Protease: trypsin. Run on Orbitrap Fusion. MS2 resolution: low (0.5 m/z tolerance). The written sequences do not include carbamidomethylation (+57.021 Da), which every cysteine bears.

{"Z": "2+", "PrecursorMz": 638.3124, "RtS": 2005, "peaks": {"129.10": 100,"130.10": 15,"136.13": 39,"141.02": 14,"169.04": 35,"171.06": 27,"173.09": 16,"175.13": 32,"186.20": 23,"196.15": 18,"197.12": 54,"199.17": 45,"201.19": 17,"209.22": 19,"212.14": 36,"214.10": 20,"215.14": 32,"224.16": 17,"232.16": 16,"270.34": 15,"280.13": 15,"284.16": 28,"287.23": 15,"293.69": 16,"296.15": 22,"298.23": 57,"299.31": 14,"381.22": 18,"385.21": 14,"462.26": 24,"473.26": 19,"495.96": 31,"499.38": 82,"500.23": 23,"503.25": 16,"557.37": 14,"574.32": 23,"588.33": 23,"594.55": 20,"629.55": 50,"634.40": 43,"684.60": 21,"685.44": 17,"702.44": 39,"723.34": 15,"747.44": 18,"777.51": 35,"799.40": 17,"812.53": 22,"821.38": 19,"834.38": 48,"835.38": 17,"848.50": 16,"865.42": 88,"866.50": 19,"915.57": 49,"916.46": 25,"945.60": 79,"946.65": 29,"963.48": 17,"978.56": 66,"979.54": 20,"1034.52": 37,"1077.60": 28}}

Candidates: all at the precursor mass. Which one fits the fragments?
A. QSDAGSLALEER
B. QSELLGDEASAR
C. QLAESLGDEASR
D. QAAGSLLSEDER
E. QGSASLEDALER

Best fit: C

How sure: 0.99
Labelled peaks:
* 175.13 = y1
* 214.10 = a2
* 224.16 = b2-18
* 296.15 = b3-17
* 462.26 = y4
* 574.32 = y11^2
* 629.55 = precursor-18^2
* 634.40 = y6
* 747.44 = y7
* 834.38 = y8
* 835.38 = y8 isotope
* 963.48 = y9
* 1034.52 = y10